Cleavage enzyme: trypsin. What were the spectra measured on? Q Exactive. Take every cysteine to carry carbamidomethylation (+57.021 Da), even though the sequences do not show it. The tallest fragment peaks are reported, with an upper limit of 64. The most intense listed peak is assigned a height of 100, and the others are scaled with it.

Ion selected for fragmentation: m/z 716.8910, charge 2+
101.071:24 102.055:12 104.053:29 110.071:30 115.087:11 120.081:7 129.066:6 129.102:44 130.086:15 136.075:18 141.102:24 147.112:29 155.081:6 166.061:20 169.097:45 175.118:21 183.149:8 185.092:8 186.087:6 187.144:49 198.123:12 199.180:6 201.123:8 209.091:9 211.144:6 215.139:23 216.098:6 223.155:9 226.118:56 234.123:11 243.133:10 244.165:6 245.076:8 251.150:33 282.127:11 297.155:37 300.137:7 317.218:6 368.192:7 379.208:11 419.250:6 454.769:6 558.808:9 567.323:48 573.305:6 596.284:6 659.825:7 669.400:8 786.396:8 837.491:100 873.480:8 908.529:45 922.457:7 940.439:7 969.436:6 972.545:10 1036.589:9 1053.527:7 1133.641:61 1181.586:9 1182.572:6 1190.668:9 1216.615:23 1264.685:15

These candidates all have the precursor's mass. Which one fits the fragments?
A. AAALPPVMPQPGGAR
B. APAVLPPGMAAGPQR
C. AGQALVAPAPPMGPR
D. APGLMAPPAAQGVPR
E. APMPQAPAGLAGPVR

Candidate E. b and y ions matched in the spectrum: 1 for A, 3 for B, 2 for C, 4 for D and 13 for E.

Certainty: 99%
Peak annotations:
mz,ion
101.07,imm(Q)
104.05,imm(M)
129.07,AG internal
141.10,a_2
155.08,GP internal
169.10,b_2
175.12,y_1
198.12,PQ-CO internal
226.12,PQ internal
282.13,b_3-H2O
297.16,PQA internal
300.14,b_3
368.19,QAPA internal
419.25,y_9++
454.77,y_10++
558.81,y_12-NH3++
567.32,y_12++
596.28,b_6
669.40,y_7
837.49,y_9
908.53,y_10
1036.59,y_11
1133.64,y_12
1264.69,y_13